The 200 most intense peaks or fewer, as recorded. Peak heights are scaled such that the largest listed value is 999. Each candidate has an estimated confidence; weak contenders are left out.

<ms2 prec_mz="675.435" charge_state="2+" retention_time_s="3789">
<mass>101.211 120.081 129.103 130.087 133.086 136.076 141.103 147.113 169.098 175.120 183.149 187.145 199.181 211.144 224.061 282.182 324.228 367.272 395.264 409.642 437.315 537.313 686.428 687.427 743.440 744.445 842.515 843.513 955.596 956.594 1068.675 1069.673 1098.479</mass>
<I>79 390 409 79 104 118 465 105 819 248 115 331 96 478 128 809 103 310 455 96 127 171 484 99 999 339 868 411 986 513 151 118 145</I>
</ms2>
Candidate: APLIIVGPSLLTR 99%
Formula: C63H112N16O16 | Monoisotopic mass: 1348.8442 Da | Bond coverage: 7 of 12 | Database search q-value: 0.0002 | Species: Dictyostelium discoideum | Order not fixed by the main ion series: A1-P2, P8-T12
Fragment ions:
m/z 175.120: y1
m/z 686.428: y6
m/z 743.440: y7
m/z 842.515: y8
m/z 955.596: y9
m/z 1068.675: y10
m/z 169.098: b2
m/z 282.182: b3
m/z 395.264: b4
m/z 141.103: a2
m/z 367.272: a4
m/z 183.149: int. PL-CO
m/z 211.144: int. PL
m/z 324.228: int. PLI
m/z 437.315: int. PLII
m/z 687.427: y6 iso1
m/z 744.445: y7 iso1
m/z 843.513: y8 iso1
m/z 956.594: y9 iso1
m/z 1069.673: y10 iso1

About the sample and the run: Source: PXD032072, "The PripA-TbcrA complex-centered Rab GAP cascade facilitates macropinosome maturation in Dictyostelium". In terms of species, the sample is from Dictyostelium discoideum. Proteins were digested with trypsin. Fragment spectra were generated by HCD and measured on Q Exactive.